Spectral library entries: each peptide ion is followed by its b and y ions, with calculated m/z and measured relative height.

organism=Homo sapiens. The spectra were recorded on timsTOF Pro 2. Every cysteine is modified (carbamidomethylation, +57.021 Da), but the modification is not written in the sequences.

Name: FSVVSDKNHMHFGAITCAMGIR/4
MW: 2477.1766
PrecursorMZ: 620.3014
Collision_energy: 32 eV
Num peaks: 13
235.108 86 b2+
334.176 42 b3+
345.224 15 y3+
433.245 20 b4+
476.265 52 y4+
547.302 40 y5+
641.803 60 b11++
707.333 20 y6+
808.380 15 y7+
835.909 100 b15++
877.441 52 b8+
1023.477 85 y18++
1049.523 58 y10+

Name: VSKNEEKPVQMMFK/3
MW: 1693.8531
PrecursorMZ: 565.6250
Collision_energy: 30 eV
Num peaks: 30
294.181 41 y2+
315.203 11 b3+
342.664 25 y5++
408.217 12 b7++
425.222 43 y3+
429.246 30 b4+
440.725 46 y7++
456.743 23 b8++
504.772 34 y8++
506.277 25 b9++
556.262 42 y4+
558.288 13 b5+
569.293 19 y9++
570.306 30 b10++
633.815 31 y10++
635.827 25 b11++
684.321 85 y5+
687.331 6 b6+
690.836 52 y11++
754.884 23 y12++
783.389 27 y6+
798.400 24 y13++
815.426 22 b7+
880.442 100 y7+
912.479 27 b8+
1008.537 26 y8+
1011.547 17 b9+
1137.579 23 y9+
1266.622 20 y10+
1380.665 12 y11+

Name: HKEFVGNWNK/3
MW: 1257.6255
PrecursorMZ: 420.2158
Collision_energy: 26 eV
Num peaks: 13
261.156 58 y2+
266.161 25 b2+
395.204 58 b3+
447.235 54 y3+
497.243 100 y8++
542.272 87 b4+
561.278 39 y4+
561.291 71 y9++
618.299 75 y5+
641.341 16 b5+
698.362 39 b6+
717.368 13 y6+
864.436 13 y7+

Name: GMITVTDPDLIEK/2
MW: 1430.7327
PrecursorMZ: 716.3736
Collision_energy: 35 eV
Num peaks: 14
302.153 34 b3+
403.201 10 b4+
502.269 100 b5+
502.324 16 y4+
603.317 45 b6+
617.350 21 y5+
714.403 20 y6+
718.344 19 b7+
829.430 53 y7+
930.424 46 b9+
930.478 76 y8+
1029.546 66 y9+
1130.594 11 y10+
1243.678 9 y11+

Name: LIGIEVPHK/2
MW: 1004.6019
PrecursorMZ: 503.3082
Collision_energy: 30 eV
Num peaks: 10
227.175 75 b2+
284.172 78 y2+
284.197 44 b3+
381.224 100 y3+
480.293 52 y4+
609.336 37 y5+
722.420 11 y6+
722.445 24 b7+
779.441 68 y7+
892.525 36 y8+

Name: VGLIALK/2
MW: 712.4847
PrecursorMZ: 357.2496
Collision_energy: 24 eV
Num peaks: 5
260.197 87 y2+
331.234 100 y3+
444.318 33 y4+
557.402 49 y5+
614.424 72 y6+

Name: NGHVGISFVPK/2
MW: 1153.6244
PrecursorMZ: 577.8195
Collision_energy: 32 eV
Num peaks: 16
244.166 33 y2+
309.131 81 b3+
343.234 36 y3+
408.199 23 b4+
465.220 12 b5+
490.302 58 y4+
577.334 88 y5+
578.305 46 b6+
665.337 33 b7+
690.419 23 y6+
747.440 32 y7+
812.405 100 b8+
846.508 11 y8+
911.473 96 b9+
983.567 11 y9+
1040.589 24 y10+

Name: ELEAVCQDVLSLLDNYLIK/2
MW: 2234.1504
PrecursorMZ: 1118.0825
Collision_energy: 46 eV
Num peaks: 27
243.134 15 b2+
260.197 25 y2+
372.177 39 b3+
373.281 35 y3+
443.214 100 b4+
536.344 17 y4+
542.282 85 b5+
650.387 32 y5+
702.313 33 b6+
765.414 73 y6+
830.371 27 b7+
878.498 68 y7+
945.398 12 b8+
991.582 41 y8+
1044.467 51 b9+
1078.614 68 y9+
1157.551 50 b10+
1191.698 65 y10+
1244.583 7 b11+
1290.767 27 y11+
1357.667 22 b12+
1405.794 26 y12+
1470.751 13 b13+
1533.852 18 y13+
1585.778 3 b14+
1693.883 43 y14+
1699.821 3 b15+